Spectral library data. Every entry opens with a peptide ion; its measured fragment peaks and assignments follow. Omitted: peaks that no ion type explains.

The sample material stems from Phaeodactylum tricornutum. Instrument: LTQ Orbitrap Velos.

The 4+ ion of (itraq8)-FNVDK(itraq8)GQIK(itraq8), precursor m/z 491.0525
305.215 21 intact tag
424.286 6 a1
451.316 100 y1
452.279 23 b1
564.401 34 y2
566.322 55 b2
635.375 11 b6^2
648.907 10 y6^2
665.397 6 b3
699.401 18 b7^2
732.455 8 y4-NH3
733.419 5 int DK(itraq8)GQ
749.481 7 y4
780.420 6 b4
Assignment confidence: 99%

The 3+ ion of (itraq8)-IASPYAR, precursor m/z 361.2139
136.075 13 Imm-Y
157.097 11 int SP-CO
158.091 5 y1-NH3
167.081 13 int SP-H2O
175.118 55 y1
185.092 6 int SP
229.129 10 y2-NH3
233.128 28 int PY-CO
235.107 5 int YA
246.156 21 y2
253.638 70 y4^2
254.136 8 y4^2 M+1
261.123 13 int PY
305.208 38 intact tag
390.299 10 a1
392.193 7 y3-NH3
409.218 73 y3
418.292 94 b1
489.244 13 y4-NH3
489.328 33 b2
506.270 100 y4
593.301 37 y5
646.326 26 y6-H2O
664.338 46 y6
Assignment confidence: 99%